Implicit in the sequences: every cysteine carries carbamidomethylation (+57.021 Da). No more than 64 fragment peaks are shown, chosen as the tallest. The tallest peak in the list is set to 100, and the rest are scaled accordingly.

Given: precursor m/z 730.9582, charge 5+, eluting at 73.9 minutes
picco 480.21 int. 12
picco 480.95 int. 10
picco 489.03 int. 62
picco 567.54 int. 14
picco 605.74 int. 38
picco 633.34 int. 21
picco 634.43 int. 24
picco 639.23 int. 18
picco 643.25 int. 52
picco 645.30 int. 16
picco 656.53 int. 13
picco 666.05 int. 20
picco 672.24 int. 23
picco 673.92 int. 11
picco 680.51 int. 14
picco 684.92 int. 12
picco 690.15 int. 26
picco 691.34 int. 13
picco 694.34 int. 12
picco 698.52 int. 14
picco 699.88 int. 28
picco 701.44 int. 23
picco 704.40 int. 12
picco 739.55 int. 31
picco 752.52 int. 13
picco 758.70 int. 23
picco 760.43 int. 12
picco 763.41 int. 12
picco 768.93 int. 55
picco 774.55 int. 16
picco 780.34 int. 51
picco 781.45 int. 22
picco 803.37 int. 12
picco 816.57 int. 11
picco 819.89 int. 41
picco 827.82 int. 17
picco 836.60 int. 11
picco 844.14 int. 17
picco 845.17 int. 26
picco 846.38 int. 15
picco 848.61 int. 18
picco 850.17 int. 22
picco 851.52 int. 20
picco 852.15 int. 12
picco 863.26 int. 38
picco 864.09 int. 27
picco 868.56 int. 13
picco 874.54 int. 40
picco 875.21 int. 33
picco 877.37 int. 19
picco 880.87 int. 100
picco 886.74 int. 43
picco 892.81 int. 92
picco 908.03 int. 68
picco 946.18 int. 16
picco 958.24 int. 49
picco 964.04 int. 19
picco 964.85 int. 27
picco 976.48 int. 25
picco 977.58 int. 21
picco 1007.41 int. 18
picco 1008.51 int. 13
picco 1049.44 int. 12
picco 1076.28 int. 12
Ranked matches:
- SKGKITYLKGEAMQYDLSTTGGNSGSPVFNEKNE, very likely
Formula: C157H248N42O56S; Theoretical neutral mass: 3649.7570 Da; Share of listed intensity explained: 27%; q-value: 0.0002; From protein: Glutamyl endopeptidase (sspA, P0C1U8); Species: Staphylococcus aureus; Neutral mass: 3649.755 Da; Stretches of unproven order: S1-M13, Q14-Y15, D16-L17, S18-T20, G21-S26, P27-V28, N30-E34
Explained peaks:
489.03 → y8 2+
633.34 → y5
643.25 → b17 3+
704.40 → b13 2+
739.55 → b20 3+
780.34 → y6
781.45 → y6 isotope
850.17 → b15 2+
863.26 → y17 2+
892.81 → b26 3+
964.04 → b17 2+
976.48 → y8

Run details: The sample comes from Schizosaccharomyces pombe OY26. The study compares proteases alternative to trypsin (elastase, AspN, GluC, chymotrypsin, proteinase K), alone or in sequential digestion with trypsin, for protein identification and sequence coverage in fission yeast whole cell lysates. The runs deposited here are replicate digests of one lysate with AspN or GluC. Experimental condition: strain: oy26; material: whole cell lysate; extract: in-gel digest with GluC. Cleavage enzyme: Glu-C. The spectra come from LTQ Orbitrap Elite, and fragmentation was by CID. Fragments were measured at unit resolution, so match them within 0.5 m/z.